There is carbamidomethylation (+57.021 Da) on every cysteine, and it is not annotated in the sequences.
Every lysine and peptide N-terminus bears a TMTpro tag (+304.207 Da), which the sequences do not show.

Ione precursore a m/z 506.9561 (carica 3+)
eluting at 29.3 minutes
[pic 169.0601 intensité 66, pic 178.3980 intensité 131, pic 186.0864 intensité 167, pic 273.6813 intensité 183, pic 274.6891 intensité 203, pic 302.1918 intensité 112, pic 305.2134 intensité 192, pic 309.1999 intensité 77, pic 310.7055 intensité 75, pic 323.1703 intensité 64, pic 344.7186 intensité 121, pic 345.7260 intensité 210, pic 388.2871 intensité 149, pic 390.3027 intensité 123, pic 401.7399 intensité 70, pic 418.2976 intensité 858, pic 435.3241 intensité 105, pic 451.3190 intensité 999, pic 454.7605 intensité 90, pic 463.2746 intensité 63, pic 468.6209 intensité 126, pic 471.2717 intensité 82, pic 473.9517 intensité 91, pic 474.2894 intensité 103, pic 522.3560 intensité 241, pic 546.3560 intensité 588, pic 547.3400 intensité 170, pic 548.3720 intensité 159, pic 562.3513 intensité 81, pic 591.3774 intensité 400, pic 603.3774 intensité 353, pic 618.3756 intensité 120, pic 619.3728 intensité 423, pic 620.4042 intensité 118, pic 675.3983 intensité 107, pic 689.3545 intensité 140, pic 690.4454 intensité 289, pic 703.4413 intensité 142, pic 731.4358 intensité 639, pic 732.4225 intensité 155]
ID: LQGQVS[+79.9663]AK, 0.99
Mods: phosphorylation on S6 | Chemical formula: C51[13C]14H114N13[15N]4O21P | Calculated monoisotopic mass: 1517.8464 Da | Error: +0.1 ppm | Share of listed intensity explained: 62% | Bond coverage: 7 of 7 | Protein match: Kinesin-like protein KIF20A (KIF20A, O95235) | Position in protein: 820-827 | Organism: Homo sapiens | Precursor neutral mass: 1517.846 Da
Interpreted peaks:
* 451.32 = y(1)
* 522.36 = y(2)
* 689.35 = y(3)
* 418.30 = b(1)
* 546.36 = b(2)
* 603.38 = b(3)
* 731.44 = b(4)
* 591.38 = y(3)-H3PO4
* 690.45 = y(4)-H3PO4
* 345.73 = y(4)-H3PO4(2+)
* 390.30 = a(1)
* 703.44 = a(4)
* 186.09 = internal-QG
* 305.21 = whole tag

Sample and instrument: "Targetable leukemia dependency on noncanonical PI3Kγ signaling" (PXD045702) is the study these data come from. Sample organism: Homo sapiens. Urea lysis, reduction/alkylation, LysC/trypsin digestion, TMTpro-18plex labelling, Fe-NTA phosphopeptide enrichment (mini-phos), StageTip desalting; nanoLC on Accucore C18 column, Orbitrap Fusion Lumos with FAIMSpro, high-resolution MS2. Experimental condition: extract: phosphopeptide enrichment (Fe-NTA). Proteolytic enzyme: trypsin. Fragment spectra were generated by HCD and measured on Orbitrap Fusion Lumos.